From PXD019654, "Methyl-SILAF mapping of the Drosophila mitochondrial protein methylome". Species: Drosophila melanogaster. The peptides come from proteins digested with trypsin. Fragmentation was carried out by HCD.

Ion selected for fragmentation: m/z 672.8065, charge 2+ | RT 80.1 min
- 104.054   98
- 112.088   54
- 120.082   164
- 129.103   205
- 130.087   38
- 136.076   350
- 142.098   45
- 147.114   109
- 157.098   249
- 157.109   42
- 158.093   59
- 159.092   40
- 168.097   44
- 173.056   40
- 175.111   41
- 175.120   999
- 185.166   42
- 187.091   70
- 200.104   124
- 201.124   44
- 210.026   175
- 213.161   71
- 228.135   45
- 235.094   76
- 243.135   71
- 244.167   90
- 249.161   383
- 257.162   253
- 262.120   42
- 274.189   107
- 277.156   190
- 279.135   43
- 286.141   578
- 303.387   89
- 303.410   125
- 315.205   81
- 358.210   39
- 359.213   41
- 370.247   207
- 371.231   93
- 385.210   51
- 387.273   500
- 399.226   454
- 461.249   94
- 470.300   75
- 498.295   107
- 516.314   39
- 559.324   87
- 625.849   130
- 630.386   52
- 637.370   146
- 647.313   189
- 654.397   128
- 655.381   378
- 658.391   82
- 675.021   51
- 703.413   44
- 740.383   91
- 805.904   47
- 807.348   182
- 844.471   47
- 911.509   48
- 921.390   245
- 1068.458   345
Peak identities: 175.120 y1 +R | 461.249 y4 +GTQ | 647.313 y6 +GE | 807.348 y7 +C[+57.0215] | 921.390 y8 +N | 1068.458 y9 +F | 277.156 b2 +YL | 157.109 y1-H2O | 158.093 y1-NH3 | 249.161 a2 | 112.088 R-NH3 immonium | 120.082 F immonium | 136.076 Y immonium
Matches: {"YLFNC[+57.0215]GEGTQR": "firm, 99%"}
Modified residues: carbamidomethylation on C5; Theoretical neutral mass: 1343.5928 Da; Precursor mass error: +4.2 ppm; Intensity explained: 36%; Protein match: Ribonuclease Z, mitochondrial (RNaseZ, Q8MKW7); Organism: Drosophila melanogaster